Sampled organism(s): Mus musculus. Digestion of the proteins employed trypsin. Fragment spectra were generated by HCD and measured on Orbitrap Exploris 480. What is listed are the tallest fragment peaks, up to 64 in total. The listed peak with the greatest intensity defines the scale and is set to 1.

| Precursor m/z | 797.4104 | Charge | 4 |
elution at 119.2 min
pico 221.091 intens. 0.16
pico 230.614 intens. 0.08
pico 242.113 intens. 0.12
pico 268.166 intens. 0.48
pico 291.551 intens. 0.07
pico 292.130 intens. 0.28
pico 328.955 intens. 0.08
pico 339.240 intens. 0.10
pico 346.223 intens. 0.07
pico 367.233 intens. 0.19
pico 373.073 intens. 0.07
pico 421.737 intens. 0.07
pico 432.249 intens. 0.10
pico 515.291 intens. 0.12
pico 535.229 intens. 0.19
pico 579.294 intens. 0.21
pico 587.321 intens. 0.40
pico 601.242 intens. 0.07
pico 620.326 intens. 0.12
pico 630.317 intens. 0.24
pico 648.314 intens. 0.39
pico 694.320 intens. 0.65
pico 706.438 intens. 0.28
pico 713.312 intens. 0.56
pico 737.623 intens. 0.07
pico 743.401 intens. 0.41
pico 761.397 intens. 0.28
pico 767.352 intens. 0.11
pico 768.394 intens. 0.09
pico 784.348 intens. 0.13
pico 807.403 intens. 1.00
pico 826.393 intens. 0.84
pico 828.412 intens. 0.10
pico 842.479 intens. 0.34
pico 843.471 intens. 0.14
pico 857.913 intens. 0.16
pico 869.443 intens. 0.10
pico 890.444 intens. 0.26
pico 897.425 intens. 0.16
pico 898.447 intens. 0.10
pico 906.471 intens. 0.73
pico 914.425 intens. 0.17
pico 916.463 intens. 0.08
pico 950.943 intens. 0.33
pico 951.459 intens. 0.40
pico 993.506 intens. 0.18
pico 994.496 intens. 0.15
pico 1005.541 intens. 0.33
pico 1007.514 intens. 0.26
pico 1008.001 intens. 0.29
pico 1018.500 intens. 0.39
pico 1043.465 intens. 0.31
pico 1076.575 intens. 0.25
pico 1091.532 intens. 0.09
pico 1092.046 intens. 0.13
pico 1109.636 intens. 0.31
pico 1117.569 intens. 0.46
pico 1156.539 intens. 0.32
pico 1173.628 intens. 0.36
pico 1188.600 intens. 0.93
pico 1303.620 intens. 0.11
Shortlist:
- AYYHLLEQVAPKGDEEGIPAVVIDM(+15.99)SGLR (0.99)
Modified residues: oxidation on M25; Formula: C142H224N36O45S; Theoretical neutral mass: 3185.6067 Da; Precursor error: +1.8 ppm; Matched intensity: 60%; Cleavages seen: 17 of 28; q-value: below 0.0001; Organism: Mus musculus; Stretches of unproven order: A1-H4, P11-E15, E16-G17, S26-R29
Identified fragments: 432.25 y4 | 579.29 y5 | 694.32 y6 | 807.40 y7 | 906.47 y8 | 1005.54 y9 | 1076.58 y10 | 1173.63 y11 | 587.32 y11^2 | 535.23 b4 | 648.31 b5 | 761.40 b6 | 890.44 b7 | 1018.50 b8 | 1117.57 b9 | 1188.60 b10 | 857.91 b15^2 | 950.94 b17^2 | 1007.51 b18^2 | 1091.53 b20^2 | 515.29 y5-CH4SO | 630.32 y6-CH4SO | 743.40 y7-CH4SO | 1109.64 y11-CH4SO | 268.17 int(VAP) | 367.23 int(PAVV)